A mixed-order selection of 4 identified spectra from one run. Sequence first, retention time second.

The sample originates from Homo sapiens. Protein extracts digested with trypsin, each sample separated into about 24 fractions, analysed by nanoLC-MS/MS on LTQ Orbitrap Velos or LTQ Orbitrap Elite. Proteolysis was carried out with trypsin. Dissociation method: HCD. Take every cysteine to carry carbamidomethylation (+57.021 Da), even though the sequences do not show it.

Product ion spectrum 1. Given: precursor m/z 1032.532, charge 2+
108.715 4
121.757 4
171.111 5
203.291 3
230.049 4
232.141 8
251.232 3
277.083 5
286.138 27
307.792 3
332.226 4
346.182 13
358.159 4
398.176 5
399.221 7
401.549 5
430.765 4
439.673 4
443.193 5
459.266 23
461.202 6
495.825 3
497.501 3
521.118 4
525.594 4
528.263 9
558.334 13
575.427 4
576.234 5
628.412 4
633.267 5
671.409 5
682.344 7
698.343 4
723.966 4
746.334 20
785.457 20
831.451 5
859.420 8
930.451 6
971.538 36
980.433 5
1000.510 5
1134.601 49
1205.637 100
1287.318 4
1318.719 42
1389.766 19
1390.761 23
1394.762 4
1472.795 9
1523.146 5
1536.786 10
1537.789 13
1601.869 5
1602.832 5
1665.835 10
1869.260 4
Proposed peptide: GLDLEM(ox)AIAYWNLVLNGR (confidence 0.99)
Labelled peaks: y10 = 1205.637 | y9 = 1134.601 | y11 = 1318.719 | y8 = 971.538 | b3 = 286.138 | y4 = 459.266 | y12 13C = 1390.761 | y7 = 785.457 | b7 = 746.334 | y12 = 1389.766 | y3 = 346.182 | y13 13C = 1537.789 | y5 = 558.334 | y14 = 1665.835 | y13 = 1536.786 | b5 = 528.263 | y13-CH4SO = 1472.795 | y2 = 232.141 | b8 = 859.420 | b4 = 399.221 | int(LEM(ox)A) = 461.202 | b9 = 930.451 | y6 = 671.409 | int(EM(ox)) = 277.083 | b2 = 171.111 | int(DLE) = 358.159
RT (min): 100.5

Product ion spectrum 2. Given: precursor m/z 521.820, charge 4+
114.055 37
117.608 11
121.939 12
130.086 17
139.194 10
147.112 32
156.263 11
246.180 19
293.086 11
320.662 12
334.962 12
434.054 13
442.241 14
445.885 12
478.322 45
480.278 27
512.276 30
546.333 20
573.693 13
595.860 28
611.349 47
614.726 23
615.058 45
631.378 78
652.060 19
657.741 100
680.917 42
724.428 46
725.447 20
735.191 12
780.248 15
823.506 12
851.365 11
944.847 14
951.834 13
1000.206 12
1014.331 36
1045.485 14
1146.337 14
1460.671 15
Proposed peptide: (ac)-AELRVLVAVKRVIDYAVK (confidence 0.99)
Labelled peaks: y17+++ = 657.741 | y11++ = 631.378 | b5 = 611.349 | b6 = 724.428 | y16+++ 13C = 615.058 | y12++ = 680.917 | b1 = 114.055 | y1 = 147.112 | b4 = 512.276 | y10++ = 595.860 | y4 = 480.278 | y16+++ = 614.726 | y9++ = 546.333 | y2 = 246.180 | y1-NH3 = 130.086 | b7 = 823.506
RT (min): 88.1

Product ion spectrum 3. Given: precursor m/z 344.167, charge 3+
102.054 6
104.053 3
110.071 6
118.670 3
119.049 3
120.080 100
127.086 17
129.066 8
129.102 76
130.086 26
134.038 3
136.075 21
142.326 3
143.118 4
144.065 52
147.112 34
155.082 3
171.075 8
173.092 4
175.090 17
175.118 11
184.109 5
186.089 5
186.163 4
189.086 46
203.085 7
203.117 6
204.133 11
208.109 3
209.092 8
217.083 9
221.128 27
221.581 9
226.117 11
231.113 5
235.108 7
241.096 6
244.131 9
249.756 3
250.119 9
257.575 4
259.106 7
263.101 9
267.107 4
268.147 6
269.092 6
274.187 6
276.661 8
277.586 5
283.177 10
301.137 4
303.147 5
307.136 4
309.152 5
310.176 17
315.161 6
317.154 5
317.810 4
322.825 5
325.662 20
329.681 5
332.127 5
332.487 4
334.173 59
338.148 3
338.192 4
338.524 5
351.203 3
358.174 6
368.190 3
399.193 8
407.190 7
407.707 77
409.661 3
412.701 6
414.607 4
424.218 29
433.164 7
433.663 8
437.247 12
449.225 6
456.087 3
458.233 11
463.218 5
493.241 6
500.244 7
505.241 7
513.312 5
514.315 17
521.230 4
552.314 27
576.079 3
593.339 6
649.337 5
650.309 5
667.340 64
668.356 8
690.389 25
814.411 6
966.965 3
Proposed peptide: DTFDKNYK (confidence 0.99)
Labelled peaks: immonium F = 120.080 | y6++ = 407.707 | y1-H2O = 129.102 | y5 = 667.340 | y5++ = 334.173 | a2 = 189.086 | y1 = 147.112 | y3 = 424.218 | y4 = 552.314 | y1-NH3 = 130.086 | immonium Y = 136.075 | y5-NH3++ = 325.662 | y2 = 310.176 | y7++ = 458.233 | int(FD) = 263.101 | b2 = 217.083 | int(DK) = 244.131 | y4++ = 276.661 | y6-NH3++ = 399.193 | int(FDKN) = 505.241 | y3-NH3 = 407.190 | int(FD-CO) = 235.108 | int(DKN) = 358.174 | y4-NH3++ = 268.147 | y6 = 814.411 | y7-H2O++ = 449.225 | y5-H2O = 649.337 | y5-NH3 = 650.309
RT (min): 18.5

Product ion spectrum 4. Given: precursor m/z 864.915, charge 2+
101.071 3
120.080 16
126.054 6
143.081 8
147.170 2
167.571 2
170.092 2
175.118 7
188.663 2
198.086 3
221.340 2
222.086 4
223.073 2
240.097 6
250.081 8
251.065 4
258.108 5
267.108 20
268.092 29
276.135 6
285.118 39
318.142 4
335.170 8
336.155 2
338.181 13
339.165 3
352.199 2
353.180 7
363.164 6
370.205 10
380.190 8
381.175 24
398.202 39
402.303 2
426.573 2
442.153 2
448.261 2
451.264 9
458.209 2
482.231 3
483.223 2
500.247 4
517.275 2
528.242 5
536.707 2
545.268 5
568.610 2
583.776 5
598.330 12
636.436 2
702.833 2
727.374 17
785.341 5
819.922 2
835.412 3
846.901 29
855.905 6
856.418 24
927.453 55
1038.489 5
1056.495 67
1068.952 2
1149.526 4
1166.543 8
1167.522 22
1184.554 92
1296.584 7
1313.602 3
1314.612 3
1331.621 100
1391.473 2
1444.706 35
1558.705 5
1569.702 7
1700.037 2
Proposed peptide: (ac)-QNLFQEAEEFLYR (confidence 0.99)
Labelled peaks: y10 = 1331.621 | y9 = 1184.554 | y8 = 1056.495 | y7 = 927.453 | b3 = 398.202 | b2 = 285.118 | y11 = 1444.706 | b2-NH3 = 268.092 | y6 = 856.418 | b3-NH3 = 381.175 | y9-NH3 = 1167.522 | b2-H2O = 267.108 | y5 = 727.374 | immonium F = 120.080 | y2 = 338.181 | y4 = 598.330 | a3 = 370.205 | y3 = 451.264 | b3-H2O = 380.190 | a1 = 143.081 | y9-H2O = 1166.543 | y1 = 175.118 | prec-H2O++ = 855.905 | int(FQ) = 276.135 | int(QE-H2O) = 240.097 | y8-H2O = 1038.489 | y9-H2O++ = 583.776 | b4 = 545.268 | b4-NH3 = 528.242 | b6-NH3 = 785.341 | int(QE) = 258.108 | y10-H2O 13C = 1314.612 | y10-H2O = 1313.602 | immonium Q = 101.071 | a4 = 517.275
RT (min): 92.0